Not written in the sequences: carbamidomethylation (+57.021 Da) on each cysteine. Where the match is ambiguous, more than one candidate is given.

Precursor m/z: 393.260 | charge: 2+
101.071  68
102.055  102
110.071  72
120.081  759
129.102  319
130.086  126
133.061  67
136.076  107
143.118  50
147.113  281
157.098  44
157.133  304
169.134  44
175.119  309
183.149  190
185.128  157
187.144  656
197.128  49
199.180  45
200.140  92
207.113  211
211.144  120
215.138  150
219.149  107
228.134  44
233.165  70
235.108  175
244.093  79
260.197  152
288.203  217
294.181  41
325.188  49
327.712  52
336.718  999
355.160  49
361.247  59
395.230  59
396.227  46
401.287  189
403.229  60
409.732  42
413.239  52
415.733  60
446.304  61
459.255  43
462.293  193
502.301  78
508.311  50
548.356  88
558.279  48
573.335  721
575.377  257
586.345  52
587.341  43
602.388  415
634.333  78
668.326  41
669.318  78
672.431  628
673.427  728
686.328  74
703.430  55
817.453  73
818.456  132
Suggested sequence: IPLTTLK 0.75; else LPITTLK 0.05; else LPLTTLK 0.05; else IPITTIK 0.05
I/L variants: identical fragment masses.
Fragment ions, assuming the first:
- 129.102: y1-H2O
- 130.086: y1-NH3
- 147.113: y1
- 183.149: a2
- 211.144: b2
- 260.197: y2
- 327.712: y6-H2O^2
- 336.718: y6^2
- 361.247: y3
- 413.239: internal-PLTT
- 462.293: y4
- 508.311: b5-H2O
- 575.377: y5
- 672.431: y6

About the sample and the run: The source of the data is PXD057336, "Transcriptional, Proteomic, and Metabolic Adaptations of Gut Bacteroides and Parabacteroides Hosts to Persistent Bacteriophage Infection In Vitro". The proteins had been digested by trypsin. Run on Orbitrap Exploris 480, fragmented with HCD.